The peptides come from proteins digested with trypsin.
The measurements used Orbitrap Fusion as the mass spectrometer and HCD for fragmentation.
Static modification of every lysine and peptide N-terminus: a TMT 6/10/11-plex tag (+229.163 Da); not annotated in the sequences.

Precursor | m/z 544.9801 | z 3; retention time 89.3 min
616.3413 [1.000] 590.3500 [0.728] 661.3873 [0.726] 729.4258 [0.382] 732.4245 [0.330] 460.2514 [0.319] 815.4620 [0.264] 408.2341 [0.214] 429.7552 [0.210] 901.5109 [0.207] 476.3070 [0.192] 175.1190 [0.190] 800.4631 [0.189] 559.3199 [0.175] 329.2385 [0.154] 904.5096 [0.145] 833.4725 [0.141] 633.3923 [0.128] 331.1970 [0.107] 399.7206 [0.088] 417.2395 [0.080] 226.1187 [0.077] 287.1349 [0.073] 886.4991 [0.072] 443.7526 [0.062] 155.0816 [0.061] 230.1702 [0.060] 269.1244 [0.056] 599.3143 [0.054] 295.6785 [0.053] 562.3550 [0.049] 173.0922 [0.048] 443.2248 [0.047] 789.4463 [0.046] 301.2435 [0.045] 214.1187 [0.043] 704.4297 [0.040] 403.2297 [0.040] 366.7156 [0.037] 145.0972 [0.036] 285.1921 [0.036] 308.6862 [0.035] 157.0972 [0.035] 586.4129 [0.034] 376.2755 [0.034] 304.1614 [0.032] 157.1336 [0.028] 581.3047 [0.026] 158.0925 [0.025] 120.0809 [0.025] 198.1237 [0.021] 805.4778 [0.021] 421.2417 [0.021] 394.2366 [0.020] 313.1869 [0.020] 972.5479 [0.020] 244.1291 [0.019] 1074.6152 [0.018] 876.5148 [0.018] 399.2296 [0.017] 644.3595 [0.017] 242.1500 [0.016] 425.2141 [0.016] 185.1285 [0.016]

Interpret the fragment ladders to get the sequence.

Given a precursor m/z of 544.9801 and a charge of 3+, the neutral mass equals 1631.918 Da.

y series read C-terminus first; origin at water plus a proton (19.018):
y1 175.1190: +156.1012 = R
y2 304.1614: +129.0424 = E
y3 403.2297: +99.0683 = V
y4 460.2514: +57.0217 = G
y5 559.3199: +99.0685 = V
y6 616.3413: +57.0214 = G
y7 729.4258: +113.0845 = L/I
y8 800.4631: +71.0373 = A
y9 901.5109: +101.0478 = T
y10 972.5479: +71.0370 = A
Delta (MH+ - last y): 660.38 = a stretch that the mass alone does not identify

In the b series, reading runs from the N-terminus and begins at a proton (1.007):
b1 329.2385: +328.2312 = V with the terminal +229.16
b2 476.3070: +147.0685 = F
b3 590.3500: +114.0430 = N
b4 661.3873: +71.0373 = A
b5 732.4245: +71.0372 = A
b6 833.4725: +101.0480 = T
b7 904.5096: +71.0371 = A
b9 1074.6152: +170.1056 = a gap, perhaps A + V, or G + L/I

The sequence assigned to this spectrum is VFNAATALGVGVER, and its computed mass is 1631.920 Da. The ladders do not distinguish L from I.

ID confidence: almost certain, 99%
What each peak is:
175.1190 y1
304.1614 y2
403.2297 y3
460.2514 y4
559.3199 y5
616.3413 y6
729.4258 y7
800.4631 y8
901.5109 y9
972.5479 y10
329.2385 b1
476.3070 b2
590.3500 b3
661.3873 b4
732.4245 b5
833.4725 b6
904.5096 b7
1074.6152 b9
158.0925 y1-NH3
287.1349 y2-NH3
443.2248 y4-NH3
599.3143 y6-NH3
644.3595 b4-NH3
815.4620 b6-H2O
886.4991 b7-H2O
301.2435 a1
562.3550 a3
633.3923 a4
704.4297 a5
805.4778 a6
876.5148 a7
145.0972 AT-CO internal
155.0816 AT-H2O internal
157.0972 GV internal
157.1336 AL-CO internal
173.0922 AT internal
185.1285 AL internal
214.1187 GVG internal
226.1187 AAT-H2O internal
242.1500 ALG internal
244.1291 AAT internal
313.1869 GVGV internal
120.0809 immonium F
230.1702 whole tag